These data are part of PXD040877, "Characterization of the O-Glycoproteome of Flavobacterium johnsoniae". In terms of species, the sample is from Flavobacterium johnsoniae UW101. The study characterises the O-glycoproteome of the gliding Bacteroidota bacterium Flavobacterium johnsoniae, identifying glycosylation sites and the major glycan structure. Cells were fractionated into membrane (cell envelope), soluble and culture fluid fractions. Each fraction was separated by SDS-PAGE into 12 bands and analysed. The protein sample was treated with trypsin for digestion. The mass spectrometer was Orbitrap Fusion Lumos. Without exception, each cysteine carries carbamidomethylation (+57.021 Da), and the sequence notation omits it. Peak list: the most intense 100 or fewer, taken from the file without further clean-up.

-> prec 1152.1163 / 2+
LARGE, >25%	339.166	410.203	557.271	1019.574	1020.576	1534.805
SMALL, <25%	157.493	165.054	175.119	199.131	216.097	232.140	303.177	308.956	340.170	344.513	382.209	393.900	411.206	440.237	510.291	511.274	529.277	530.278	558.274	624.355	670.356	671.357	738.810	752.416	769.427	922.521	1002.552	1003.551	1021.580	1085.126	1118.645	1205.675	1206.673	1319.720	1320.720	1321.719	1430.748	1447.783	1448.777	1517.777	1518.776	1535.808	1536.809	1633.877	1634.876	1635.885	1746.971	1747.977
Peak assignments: [(1019.574, "y10"), (410.203, "b4"), (557.271, "b5"), (339.166, "b3"), (1020.576, "y10 iso1"), (1534.805, "y15"), (670.356, "b6"), (1535.808, "y15 iso1"), (1633.877, "y16"), (411.206, "b4 iso1"), (1319.720, "y13"), (1634.876, "y16 iso1"), (1205.675, "y12"), (558.274, "b5 iso1"), (1320.720, "y13 iso1"), (382.209, "a4"), (440.237, "y4"), (1021.580, "y10 iso2"), (1206.673, "y12 iso1"), (529.277, "a5"), (752.416, "y7"), (1118.645, "y11"), (1536.809, "y15 iso2"), (303.177, "y3"), (671.357, "b6 iso1"), (1635.885, "y16 iso2"), (1430.748, "y14-NH3"), (511.274, "y5"), (1517.777, "y15-NH3"), (769.427, "b7"), (1746.971, "y17"), (530.278, "a5 iso1"), (1448.777, "y14 iso1"), (922.521, "y9"), (1447.783, "y14"), (340.170, "b3 iso1"), (1002.552, "y10-NH3"), (1747.977, "y17 iso1"), (1518.776, "y15-NH3 iso1"), (624.355, "y6"), (1321.719, "y13 iso2"), (232.140, "y2"), (1003.551, "y10-NH3 iso1"), (216.097, "internal SQ"), (175.119, "y1")]
Best match: [Gln->pyro-Glu]-QINAFIVSQNSVPGIQLAHAGR
Est. probability: 99%
Modifications: cyclisation to pyroglutamate on the N-terminus
Cleavages seen: 18 of 21
Protein match: NADH:flavin oxidoreductase/NADH oxidase (Fjoh_1165, A5FKS1)
Location: 85-106
Species: Flavobacterium johnsoniae
Residues the ladder does not order: Q1-N3, G14-I15